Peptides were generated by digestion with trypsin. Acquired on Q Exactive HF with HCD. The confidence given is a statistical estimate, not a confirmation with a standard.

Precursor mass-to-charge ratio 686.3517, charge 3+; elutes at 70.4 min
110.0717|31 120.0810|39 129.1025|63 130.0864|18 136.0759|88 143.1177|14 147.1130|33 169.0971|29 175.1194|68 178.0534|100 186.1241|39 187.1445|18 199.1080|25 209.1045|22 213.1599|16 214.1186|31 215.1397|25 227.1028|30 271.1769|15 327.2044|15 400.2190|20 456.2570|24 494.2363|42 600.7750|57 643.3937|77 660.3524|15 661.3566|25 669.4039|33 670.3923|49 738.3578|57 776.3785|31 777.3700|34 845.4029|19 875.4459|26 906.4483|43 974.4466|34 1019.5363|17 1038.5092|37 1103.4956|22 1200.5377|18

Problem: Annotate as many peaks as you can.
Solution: 147.11 y1 +K, 661.36 y6, 776.38 y7 +D, 875.45 y8 +V, 1038.51 y9 +Y, 660.35 y12++ +PAI, 209.10 b2 +HA, 494.24 b5 +GVE, 738.36 b7 +PF, 906.45 b9 +PA, 1019.54 b10 +I, 129.10 y1-H2O, 130.09 y1-NH3, 400.22 int VDGK, 110.07 imm H, 120.08 imm F, 136.08 imm Y

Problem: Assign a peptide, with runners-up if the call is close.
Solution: HAGVEPFPAIYVDGKEEAK 99%
Looks chimeric with: ATPEETAYDTFK (2+), giving 845.40 y7, 974.45 y8, 1103.50 y9, 1200.54 y10